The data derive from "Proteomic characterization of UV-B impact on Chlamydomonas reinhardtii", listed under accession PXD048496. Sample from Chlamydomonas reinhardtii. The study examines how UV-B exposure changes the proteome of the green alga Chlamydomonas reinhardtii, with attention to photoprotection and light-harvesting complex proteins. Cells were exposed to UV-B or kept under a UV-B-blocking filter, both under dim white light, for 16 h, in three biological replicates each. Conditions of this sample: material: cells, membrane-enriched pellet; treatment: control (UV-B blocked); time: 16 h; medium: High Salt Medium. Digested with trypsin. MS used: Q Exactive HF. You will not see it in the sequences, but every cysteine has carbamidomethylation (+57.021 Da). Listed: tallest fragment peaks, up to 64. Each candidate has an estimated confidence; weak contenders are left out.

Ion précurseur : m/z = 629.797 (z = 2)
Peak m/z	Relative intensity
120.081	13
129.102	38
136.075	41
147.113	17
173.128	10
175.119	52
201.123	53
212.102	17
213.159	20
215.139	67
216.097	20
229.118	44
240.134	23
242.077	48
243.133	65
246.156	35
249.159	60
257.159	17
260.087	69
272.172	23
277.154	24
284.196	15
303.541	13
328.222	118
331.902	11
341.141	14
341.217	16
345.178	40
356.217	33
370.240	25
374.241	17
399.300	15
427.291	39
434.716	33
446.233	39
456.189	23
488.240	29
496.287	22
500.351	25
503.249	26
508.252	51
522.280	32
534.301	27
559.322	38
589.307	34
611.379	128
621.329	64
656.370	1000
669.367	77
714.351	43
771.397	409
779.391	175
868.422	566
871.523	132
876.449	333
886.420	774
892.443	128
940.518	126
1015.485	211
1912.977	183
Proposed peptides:
1. GSDLDDPLAEAR, 0.99
Modified residues: none
Chemical formula: C51H83N15O22
Matched intensity: 54%
Backbone bonds with an ion: 8 of 11
Protein match: Uncharacterized protein (CHLRE_16g687200v5, A0A2K3CUN4)
Observed mass: 1257.579 Da
Fragment matches: 175.119 -> y1 | 201.123 -> int DL-CO | 229.118 -> int DL | 242.077 -> b3-H2O | 246.156 -> y2 | 260.087 -> b3 | 434.716 -> y8-H2O(2+) | 446.233 -> y4 | 559.322 -> y5 | 656.370 -> y6 | 771.397 -> y7 | 868.422 -> y8-H2O | 886.420 -> y8